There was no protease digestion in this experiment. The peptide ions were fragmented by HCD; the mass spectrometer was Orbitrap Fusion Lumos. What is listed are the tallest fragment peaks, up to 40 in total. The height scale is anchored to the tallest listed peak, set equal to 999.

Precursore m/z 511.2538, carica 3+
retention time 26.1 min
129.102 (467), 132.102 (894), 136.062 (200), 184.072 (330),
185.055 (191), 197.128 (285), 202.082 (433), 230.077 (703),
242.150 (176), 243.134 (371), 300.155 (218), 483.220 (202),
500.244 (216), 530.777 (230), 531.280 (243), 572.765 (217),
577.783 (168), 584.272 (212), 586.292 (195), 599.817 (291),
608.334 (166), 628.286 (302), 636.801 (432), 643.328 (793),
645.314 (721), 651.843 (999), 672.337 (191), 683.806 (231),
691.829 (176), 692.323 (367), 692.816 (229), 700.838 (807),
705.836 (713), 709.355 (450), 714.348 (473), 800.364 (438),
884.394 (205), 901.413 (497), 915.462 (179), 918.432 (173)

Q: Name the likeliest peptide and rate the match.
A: NDSQRQATKDAGQI (99%)

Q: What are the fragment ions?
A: 132.102 (y1+); 202.082 (a2+); 230.077 (b2+); 242.150 (y2-H2O+); 243.134 (y2-NH3+); 300.155 (y3-NH3+); 572.765 (b10++); 599.817 (y11-NH3++); 628.286 (b12-NH3++); 636.801 (b12++); 643.328 (y12-NH3++); 651.843 (y12++); 691.829 (b13-H2O++); 692.323 (b13-NH3++); 709.355 (y13++); 800.364 (b7+); 884.394 (b8-NH3+); 901.413 (b8+)

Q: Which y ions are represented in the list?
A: y1, y12 and y13.

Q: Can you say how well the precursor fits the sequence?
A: Calculated m/z 511.2535 implies an error of +0.6 ppm.

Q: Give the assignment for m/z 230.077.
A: It is b2+ at m/z 230.077: the first 2 residues (ND), charge 1+.

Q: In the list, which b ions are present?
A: b2, b7, b8, b10 and b12.